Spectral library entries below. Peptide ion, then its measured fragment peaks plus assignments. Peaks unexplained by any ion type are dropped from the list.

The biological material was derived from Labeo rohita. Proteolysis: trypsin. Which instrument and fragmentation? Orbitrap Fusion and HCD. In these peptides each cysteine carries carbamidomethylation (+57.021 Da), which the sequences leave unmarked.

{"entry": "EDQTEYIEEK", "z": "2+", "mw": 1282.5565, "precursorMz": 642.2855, "data": [[101.070,35,"Imm-Q"],[102.054,19,"a1"],[129.101,58,"y1-H2O"],[130.085,18,"y1-NH3"],[136.074,28,"Imm-Y"],[147.112,47,"y1"],[213.086,19,"internal TE-H2O"],[217.080,13,"a2"],[227.065,55,"b2-H2O"],[231.095,12,"internal TE"],[244.090,36,"internal DQ"],[245.075,17,"b2"],[258.143,37,"y2-H2O"],[276.154,64,"y2"],[355.123,47,"b3-H2O"],[373.133,12,"b3"],[387.185,72,"y3-H2O"],[405.195,53,"y3"],[456.170,27,"b4-H2O"],[511.243,24,"y8-H2O++"],[518.279,64,"y4"],[585.204,13,"b5-H2O"],[681.340,93,"y5"],[792.367,17,"y6-H2O"],[810.382,64,"y6"],[911.428,100,"y7"],[1022.461,33,"y8-NH3"],[1039.476,15,"y8"]]}
Confidence: very high

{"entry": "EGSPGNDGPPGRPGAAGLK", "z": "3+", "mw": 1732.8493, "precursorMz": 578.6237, "data": [[102.054,7,"a1"],[127.086,26,"internal PG-CO"],[129.101,54,"y1-H2O"],[130.085,14,"y1-NH3"],[147.112,25,"y1"],[155.080,23,"internal PG"],[159.075,7,"a2"],[169.059,16,"b2-H2O"],[187.070,17,"b2"],[226.116,8,"internal PGA"],[256.091,14,"b3-H2O"],[269.124,12,"internal PGN"],[270.106,7,"internal DGP"],[384.149,24,"internal PGND"],[462.271,7,"y10++"],[487.589,100,"y16+++"],[510.798,33,"y11++"],[516.601,8,"y17+++"],[539.308,83,"y12++"],[596.821,19,"y13++"],[613.363,8,"y7"],[653.843,32,"y14++"],[673.841,10,"y15-NH3++"],[682.354,53,"y15++"],[721.874,7,"y16-H2O++"],[722.371,11,"y16-NH3++"],[730.879,70,"y16++"],[923.538,15,"y10"],[1020.587,9,"y11"],[1077.604,11,"y12"]]}
Confidence: very high

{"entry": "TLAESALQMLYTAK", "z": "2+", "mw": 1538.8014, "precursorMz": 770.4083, "data": [[101.070,6,"Imm-Q"],[102.054,5,"Imm-E"],[129.101,11,"y1-H2O"],[136.074,20,"Imm-Y"],[147.112,8,"y1"],[187.143,100,"a2"],[201.121,6,"y2-NH3"],[215.137,46,"b2"],[218.149,7,"y2"],[268.166,7,"b3-H2O"],[286.174,18,"b3"],[288.116,7,"internal AES"],[319.193,9,"y3"],[482.259,16,"y4"],[726.378,8,"y6"],[837.410,12,"y7-NH3"],[967.511,15,"y8"],[1125.586,19,"y10"],[1126.587,20,"y10 M+1"],[1254.631,8,"y11"],[1325.657,25,"y12"],[1326.655,27,"y12 M+1"]]}
Confidence: very high